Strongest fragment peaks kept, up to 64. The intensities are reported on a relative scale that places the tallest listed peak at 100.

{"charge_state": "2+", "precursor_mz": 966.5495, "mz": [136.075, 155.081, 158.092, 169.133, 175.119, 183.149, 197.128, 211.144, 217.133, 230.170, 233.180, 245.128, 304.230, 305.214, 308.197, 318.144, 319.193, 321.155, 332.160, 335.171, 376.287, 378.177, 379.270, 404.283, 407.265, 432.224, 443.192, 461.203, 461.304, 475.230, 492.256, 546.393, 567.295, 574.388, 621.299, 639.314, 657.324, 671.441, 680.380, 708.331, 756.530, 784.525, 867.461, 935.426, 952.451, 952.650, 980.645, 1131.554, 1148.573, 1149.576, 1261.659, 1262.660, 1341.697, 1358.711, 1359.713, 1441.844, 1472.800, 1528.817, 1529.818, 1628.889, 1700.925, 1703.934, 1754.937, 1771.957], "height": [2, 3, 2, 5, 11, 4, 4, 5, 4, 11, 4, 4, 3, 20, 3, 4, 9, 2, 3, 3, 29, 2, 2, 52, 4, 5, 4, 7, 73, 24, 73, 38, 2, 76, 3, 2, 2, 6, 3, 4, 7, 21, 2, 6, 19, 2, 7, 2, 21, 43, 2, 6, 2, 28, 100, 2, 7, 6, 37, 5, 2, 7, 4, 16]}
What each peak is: 175.12: y1+ +R; 492.26: y4+ +PGY; 621.30: y5+ +E; 708.33: y6+ +S; 952.45: y8+ +PF; 1148.57: y10+ +PV; 1261.66: y11+ +L; 1358.71: y12+ +P; 1528.82: y14+ +GL; 404.28: b1+ +[+304.2071]-V; 461.30: b2+ +G; 574.39: b3+ +L; 671.44: b4+ +P; 784.53: b5+ +L; 980.65: b7+ +PV; 158.09: y1-NH3+; 321.16: y2-NH3+; 378.18: y3-NH3+; 475.23: y4-NH3+; 935.43: y8-NH3+; 1131.55: y10-NH3+; 376.29: a1+; 546.39: a3+; 756.53: a5+; 952.65: a7+; 155.08: internal-PG; 169.13: internal-PV-CO; 183.15: internal-LP-CO; 197.13: internal-PV; 211.14: internal-LP; 217.13: internal-PF-CO; 245.13: internal-PF; 308.20: internal-PLP; 318.14: internal-PGY; 332.16: internal-PFS; 407.27: internal-PLPV; 461.20: internal-PFSE; 657.32: internal-PVPFSE; 136.08: Y immonium; 305.21: cleaved tag
Suggested sequence: [+304.2071]-VGLPLPVPFSEPGYR
ID confidence: 0.99
Close rivals: -
Modified residues: a TMTpro tag on the N-terminus | Elemental formula: C86[13C]7H143N19[15N]2O23 | Calculated monoisotopic mass: 1931.0841 Da | Explained intensity: 68% | Backbone bonds with an ion: 10 of 14 | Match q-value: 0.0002 | Source protein: Epidermal growth factor receptor kinase substrate 8-like protein 2 (Eps8l2, Q99K30) | Residues: 224-238

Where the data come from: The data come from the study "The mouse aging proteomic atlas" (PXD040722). The sample originates from Mus musculus. Sample conditions: strain: C57BL/6J; genotype: wild type; mixed in run: ages 6, 15, 24 and 30 months. Enzyme used for proteolysis: trypsin. Run on Orbitrap Fusion Lumos.